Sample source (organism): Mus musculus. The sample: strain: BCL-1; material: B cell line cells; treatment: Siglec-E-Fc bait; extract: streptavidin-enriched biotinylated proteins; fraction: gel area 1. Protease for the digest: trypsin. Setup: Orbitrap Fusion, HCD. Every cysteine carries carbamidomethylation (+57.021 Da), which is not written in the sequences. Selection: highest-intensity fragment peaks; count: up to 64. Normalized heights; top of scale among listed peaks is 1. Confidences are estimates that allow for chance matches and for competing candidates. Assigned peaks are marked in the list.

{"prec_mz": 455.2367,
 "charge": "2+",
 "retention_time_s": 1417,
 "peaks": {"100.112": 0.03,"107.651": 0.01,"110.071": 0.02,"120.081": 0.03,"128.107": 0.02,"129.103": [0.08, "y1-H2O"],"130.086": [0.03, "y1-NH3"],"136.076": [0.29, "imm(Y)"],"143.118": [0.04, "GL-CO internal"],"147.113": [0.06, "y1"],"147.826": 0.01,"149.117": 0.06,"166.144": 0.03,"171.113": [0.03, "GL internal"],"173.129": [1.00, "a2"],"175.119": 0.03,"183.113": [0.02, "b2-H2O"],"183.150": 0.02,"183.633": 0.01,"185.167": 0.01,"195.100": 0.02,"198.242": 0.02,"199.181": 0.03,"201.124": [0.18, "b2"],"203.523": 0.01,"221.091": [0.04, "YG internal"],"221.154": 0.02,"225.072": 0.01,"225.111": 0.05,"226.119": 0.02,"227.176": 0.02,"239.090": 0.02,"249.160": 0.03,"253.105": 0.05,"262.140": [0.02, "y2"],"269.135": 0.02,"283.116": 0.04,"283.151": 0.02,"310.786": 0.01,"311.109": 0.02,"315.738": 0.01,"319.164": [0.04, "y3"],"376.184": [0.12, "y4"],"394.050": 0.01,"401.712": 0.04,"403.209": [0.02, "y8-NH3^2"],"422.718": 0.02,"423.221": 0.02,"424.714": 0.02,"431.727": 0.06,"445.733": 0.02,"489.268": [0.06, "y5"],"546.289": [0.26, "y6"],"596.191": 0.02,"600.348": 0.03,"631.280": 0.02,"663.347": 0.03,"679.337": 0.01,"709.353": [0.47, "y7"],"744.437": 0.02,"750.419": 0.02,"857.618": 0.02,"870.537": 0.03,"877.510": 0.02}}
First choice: SLYGLGGS[Formyl]K
Reliability: probable
Modified residues: formylation on S8 | Monoisotopic mass: 908.4603 Da | Mass error: -1.6 ppm | Share of listed intensity explained: 71% | Cleavages seen: 7 of 8 | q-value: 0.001 | Observed mass: 908.459 Da